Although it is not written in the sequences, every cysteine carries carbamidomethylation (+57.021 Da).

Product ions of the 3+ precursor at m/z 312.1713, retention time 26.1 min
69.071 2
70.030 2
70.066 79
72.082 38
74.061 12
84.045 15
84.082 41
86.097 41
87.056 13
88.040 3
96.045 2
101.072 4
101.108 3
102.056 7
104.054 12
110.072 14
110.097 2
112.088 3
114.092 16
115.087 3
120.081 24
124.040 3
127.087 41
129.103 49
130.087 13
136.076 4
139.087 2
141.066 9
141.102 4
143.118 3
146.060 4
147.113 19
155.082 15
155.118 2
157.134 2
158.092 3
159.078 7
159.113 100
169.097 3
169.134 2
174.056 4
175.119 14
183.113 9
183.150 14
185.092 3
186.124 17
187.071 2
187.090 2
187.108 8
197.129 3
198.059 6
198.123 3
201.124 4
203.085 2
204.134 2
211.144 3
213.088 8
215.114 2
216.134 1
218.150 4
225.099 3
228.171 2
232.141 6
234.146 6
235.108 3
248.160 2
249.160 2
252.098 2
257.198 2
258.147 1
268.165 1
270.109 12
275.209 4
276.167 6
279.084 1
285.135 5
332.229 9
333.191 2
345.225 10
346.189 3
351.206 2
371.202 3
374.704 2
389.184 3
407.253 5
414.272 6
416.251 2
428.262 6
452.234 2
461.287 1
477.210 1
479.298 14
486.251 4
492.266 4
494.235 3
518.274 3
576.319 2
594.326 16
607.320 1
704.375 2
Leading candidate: SVGPDFGKK (99%)
Modifications: none
Molecular formula: C42H67N11O13
Monoisotopic mass: 933.4920 Da
Precursor mass error: +0.1 ppm
Backbone bonds with an ion: 7 of 8
Source protein: DNA-dependent protein kinase catalytic subunit (PRKDC, P78527)
Residues: 2695-2703
Observed mass: 933.492 Da
Order not shown by the fragments: S1-V2
Annotation: 159.113 is a2, 70.066 is imm P, 129.103 is y1-H2O, 84.082 is imm K-NH3, 72.082 is imm V, 120.081 is imm F, 147.113 is y1, 594.326 is y5, 479.298 is y4, 130.087 is y1-NH3, 270.109 is internal-GPD, 74.061 is y1++, 332.229 is y3, 187.108 is b2, 275.209 is y2, 346.189 is y6++, 88.040 is imm D, 169.097 is b2-H2O, 101.108 is imm K, 576.319 is y5-H2O, 257.198 is y2-H2O, 374.704 is y7++, 333.191 is internal-FGK, 461.287 is y4-H2O, 216.134 is a3

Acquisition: The sample is from Homo sapiens. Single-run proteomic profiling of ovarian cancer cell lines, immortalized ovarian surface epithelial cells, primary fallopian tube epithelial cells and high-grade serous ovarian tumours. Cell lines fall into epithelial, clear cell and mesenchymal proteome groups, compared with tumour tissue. Sample conditions: material: cell line; strain: CAOV3. The protease here was trypsin. Fragmentation method: HCD.